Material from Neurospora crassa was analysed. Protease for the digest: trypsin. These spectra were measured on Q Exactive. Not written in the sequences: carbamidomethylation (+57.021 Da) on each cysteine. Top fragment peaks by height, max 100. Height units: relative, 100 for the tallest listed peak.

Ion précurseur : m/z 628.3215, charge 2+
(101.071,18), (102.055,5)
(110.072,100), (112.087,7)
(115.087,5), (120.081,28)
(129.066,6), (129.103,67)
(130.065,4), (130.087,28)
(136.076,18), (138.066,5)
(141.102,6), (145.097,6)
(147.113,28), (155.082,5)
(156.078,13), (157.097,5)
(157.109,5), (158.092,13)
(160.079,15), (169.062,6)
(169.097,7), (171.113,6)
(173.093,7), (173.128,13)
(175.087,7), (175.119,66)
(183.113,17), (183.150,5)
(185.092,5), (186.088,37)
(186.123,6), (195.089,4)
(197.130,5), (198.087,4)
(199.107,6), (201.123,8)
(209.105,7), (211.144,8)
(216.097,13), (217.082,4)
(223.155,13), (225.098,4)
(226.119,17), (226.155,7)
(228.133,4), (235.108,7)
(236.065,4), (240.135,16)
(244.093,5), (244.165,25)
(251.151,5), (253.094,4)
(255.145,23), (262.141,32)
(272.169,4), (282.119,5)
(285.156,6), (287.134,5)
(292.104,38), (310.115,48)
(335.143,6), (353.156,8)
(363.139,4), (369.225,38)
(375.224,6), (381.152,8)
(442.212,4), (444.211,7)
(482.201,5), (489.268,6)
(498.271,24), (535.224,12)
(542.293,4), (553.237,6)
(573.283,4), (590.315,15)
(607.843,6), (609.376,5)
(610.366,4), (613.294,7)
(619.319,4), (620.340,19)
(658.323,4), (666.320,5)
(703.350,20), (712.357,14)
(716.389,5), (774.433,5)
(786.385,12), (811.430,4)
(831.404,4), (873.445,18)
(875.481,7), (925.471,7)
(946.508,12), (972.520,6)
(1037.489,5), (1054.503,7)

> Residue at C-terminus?
Lysine (K).

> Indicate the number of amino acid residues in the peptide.
12 amino acid residues.

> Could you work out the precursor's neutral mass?
1254.628 Da, where the mass equals 2 times (m/z − 1.00728).

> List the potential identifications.
  GDHATAITNLDK (confidence 0.90)

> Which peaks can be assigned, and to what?
110.072 is imm H, 129.103 is y1-H2O, 310.115 is b3, 292.104 is b3-H2O, 262.141 is y2, 130.087 is y1-NH3, 147.113 is y1, 590.315 is y5, 535.224 is b6-H2O, 353.156 is a4, 381.152 is b4, 875.481 is y8, 444.211 is TNLD internal, 553.237 is b6, 489.268 is y4, 375.224 is y3, 282.119 is a3, 666.320 is b7, 482.201 is b5, 774.433 is y7, 363.139 is b4-H2O, 542.293 is y10 2+, 619.319 is parent-H2O 2+, 573.283 is y5-NH3

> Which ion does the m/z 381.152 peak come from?
m/z 381.152 is labelled b4, which refers to the first 4 residues (GDHA), charge 1+.